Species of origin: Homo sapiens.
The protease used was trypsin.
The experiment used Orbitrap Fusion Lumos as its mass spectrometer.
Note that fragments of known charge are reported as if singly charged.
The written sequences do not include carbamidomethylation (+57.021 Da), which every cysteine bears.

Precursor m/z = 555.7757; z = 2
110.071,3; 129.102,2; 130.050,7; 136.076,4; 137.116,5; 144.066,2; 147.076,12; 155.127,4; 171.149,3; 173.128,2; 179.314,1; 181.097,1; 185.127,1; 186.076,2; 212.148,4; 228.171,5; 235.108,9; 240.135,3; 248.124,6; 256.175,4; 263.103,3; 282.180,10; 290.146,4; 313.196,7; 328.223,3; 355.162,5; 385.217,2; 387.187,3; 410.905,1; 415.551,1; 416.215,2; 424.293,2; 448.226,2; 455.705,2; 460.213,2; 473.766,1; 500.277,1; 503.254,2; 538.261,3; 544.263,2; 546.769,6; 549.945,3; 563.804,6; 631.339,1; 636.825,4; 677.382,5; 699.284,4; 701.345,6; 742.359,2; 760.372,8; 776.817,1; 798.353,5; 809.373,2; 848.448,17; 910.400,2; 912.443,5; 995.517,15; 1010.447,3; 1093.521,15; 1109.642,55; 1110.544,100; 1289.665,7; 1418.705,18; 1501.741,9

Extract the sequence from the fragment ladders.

A precursor at m/z 555.7757 with charge 2+ means a neutral mass of 1109.537 Da.

For the y series, read from the C-terminus and start from water plus a proton (19.018):
y1 155.127: +136.109 = K(+8.01)
y2 212.148: +57.021 = G
y3 313.196: +101.048 = T
y ion 677.382: +364.186 = a stretch of undetermined residues
y ion 848.448: +171.066 = a gap (could be G + N, in either order)
y ion 995.517: +147.069 = F
The last y ion falls 115.03 short of MH+, which corresponds to D

b-ion ladder, read starting at the N-terminus, from a single proton (1.007):
b2 263.103: +262.096 = a gap (could be D + F, or M + M, in either order)
b ion 699.284: +436.181 = a stretch of undetermined residues
b ion 798.353: +99.069 = V
Interval from the last b ion to the full peptide (MH+ less H2O): 294.18 = a stretch of undetermined residues

b 699.284 plus y 677.382 differs from the neutral mass plus two protons by 265.11 = a gap (could be H + Q, in either order)

That gives DF[171.066 Da][265.11 Da]VTGK[Label:13C(6)15N(2)]; these steps do not settle the rest.

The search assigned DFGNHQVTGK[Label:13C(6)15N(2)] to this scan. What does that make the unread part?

GN weighs 171.064, for the gap of 171.066.
HQ weighs 265.117, for the gap of 265.11.
The whole peptide comes to 1109.535 Da, against 1109.537 measured.

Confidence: 99%
Peak annotations: {"y1": 155.127, "y2": 212.148, "y3": 313.196, "y6": 677.382, "y8": 848.448, "y9": 995.517, "b2": 263.103, "b6": 699.284, "b7": 798.353, "y1-H2O": 137.116, "y8-NH3++": 416.215, "a2": 235.108, "prec-H2O++": 546.769, "prec": 1110.544, "imm H": 110.071}